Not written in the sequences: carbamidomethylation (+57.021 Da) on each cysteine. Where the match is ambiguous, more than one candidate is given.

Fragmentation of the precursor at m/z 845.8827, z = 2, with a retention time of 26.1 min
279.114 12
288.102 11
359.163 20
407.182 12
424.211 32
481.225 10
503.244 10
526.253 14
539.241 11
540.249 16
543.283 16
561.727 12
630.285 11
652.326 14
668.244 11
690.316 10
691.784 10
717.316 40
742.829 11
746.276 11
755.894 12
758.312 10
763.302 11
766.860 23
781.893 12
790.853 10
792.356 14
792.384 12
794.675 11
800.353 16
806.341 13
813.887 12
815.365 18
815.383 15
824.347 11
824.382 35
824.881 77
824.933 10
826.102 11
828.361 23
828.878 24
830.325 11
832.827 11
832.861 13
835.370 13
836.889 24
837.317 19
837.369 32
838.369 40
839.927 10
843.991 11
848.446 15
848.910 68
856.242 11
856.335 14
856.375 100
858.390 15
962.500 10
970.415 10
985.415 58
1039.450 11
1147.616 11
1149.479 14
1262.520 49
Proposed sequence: no reliable match

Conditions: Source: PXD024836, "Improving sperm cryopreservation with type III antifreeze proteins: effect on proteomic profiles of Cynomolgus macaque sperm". Sample details: organism: Macaca fascicularis; material: sperm. Enzyme used for proteolysis: trypsin. Analysis was carried out on timsTOF Pro.